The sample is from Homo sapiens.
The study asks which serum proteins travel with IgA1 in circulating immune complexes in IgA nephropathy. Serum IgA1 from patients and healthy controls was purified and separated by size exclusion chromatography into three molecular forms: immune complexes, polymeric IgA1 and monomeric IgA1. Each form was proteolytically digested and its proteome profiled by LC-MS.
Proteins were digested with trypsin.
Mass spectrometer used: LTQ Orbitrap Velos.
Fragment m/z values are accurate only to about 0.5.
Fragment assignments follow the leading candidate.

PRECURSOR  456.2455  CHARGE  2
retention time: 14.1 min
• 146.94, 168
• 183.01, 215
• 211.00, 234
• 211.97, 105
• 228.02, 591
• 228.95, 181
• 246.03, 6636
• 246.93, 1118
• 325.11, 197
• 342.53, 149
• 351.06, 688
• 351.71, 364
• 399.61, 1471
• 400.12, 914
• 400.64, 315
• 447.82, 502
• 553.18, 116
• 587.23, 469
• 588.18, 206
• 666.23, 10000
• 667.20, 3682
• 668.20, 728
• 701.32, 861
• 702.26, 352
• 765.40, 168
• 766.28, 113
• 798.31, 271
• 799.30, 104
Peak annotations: 246.03 -> y2, 587.23 -> y5, 701.32 -> y6, 351.06 -> y6^2+, 798.31 -> y7, 399.61 -> y7^2+, 211.00 -> b2, 325.11 -> b3, 666.23 -> b6, 765.40 -> b7, 228.02 -> y2-H2O, 183.01 -> a2, 588.18 -> y5 13C, 667.20 -> b6 13C, 702.26 -> y6 13C, 799.30 -> y7 13C
Best hit: LPNPEDVK
Conf.: secure, 98%
Modified residues: none
Calculated monoisotopic mass: 910.4760 Da
Error: +0.5 ppm
Intensity explained: 85%
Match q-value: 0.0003
Protein match: C4b-binding protein alpha chain (C4BPA, P04003)
Position in protein: 559-566
Protein's organism: Homo sapiens
Measured neutral mass: 910.476 Da
Residues the ladder does not order: P4-D6